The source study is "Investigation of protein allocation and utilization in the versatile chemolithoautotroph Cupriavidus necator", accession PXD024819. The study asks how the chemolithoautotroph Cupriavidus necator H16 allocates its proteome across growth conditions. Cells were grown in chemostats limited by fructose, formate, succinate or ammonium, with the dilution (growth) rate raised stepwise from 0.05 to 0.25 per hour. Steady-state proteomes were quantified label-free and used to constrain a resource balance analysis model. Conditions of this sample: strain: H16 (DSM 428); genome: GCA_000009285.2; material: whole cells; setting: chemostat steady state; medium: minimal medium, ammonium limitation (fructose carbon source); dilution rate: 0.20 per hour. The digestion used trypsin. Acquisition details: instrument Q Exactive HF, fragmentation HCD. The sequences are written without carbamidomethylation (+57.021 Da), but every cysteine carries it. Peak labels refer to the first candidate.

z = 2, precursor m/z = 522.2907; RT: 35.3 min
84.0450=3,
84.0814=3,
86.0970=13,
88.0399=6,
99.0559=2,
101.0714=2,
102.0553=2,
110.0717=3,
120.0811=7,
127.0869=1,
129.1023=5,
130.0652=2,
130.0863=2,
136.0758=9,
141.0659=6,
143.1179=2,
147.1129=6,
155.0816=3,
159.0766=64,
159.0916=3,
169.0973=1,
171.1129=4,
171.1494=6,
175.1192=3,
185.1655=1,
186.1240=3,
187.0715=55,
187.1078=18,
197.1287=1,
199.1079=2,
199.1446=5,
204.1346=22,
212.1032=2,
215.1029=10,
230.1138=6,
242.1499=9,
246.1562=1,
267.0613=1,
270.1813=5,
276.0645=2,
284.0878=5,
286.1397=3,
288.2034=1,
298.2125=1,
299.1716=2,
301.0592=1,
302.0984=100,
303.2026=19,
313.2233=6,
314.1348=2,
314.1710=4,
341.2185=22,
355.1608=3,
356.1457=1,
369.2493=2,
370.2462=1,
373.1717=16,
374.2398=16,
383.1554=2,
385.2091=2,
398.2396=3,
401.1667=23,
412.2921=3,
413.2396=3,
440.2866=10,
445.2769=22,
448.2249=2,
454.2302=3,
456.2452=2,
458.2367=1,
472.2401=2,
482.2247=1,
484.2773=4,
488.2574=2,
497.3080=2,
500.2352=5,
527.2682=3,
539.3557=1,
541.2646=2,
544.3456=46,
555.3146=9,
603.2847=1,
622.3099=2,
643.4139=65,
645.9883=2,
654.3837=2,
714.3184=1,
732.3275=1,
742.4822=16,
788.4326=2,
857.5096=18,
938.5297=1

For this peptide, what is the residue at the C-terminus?
Lysine, K.

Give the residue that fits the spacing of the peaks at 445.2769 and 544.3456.
Subtraction gives 99.0687, which matches the residue mass of valine (V) (99.0684).

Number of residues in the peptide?
Residues: 11.

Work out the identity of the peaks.
ion	m/z
y1	147.1129
y2	204.1346
y3	303.2026
y4	374.2398
y5	445.2769
y6	544.3456
y7	643.4139
y8	742.4822
y9	857.5096
b2	187.0715
b3	302.0984
b4	401.1667
b5	500.2352
y1-H2O	129.1023
y1-NH3	130.0863
y2-H2O	186.1240
y2-NH3	187.1078
b3-H2O	284.0878
b4-H2O	383.1554
b5-H2O	482.2247
a1	88.0399
a2	159.0766
a4	373.1717
a5	472.2401
VA-CO internal	143.1179
VA internal	171.1129
VV-CO internal	171.1494
VV internal	199.1446
DV internal	215.1029
VAA internal	242.1499
VVA internal	270.1813
ADV internal	286.1397
VVV internal	298.2125
AAVG internal	299.1716
DVV internal	314.1710
VVAA internal	341.2185
VVVA internal	369.2493
ADVV internal	385.2091
DVVV internal	413.2396
imm K-NH3	84.0814

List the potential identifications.
DADVVVAAVGK
Est. probability: 99%

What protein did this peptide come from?
Bifunctional protein FolD (folD, Q0KBW5), residues 201 to 211.

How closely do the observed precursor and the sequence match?
The mass error is +0.9 ppm, as the calculated m/z is 522.2902.

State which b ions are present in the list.
b2, b3, b4 and b5.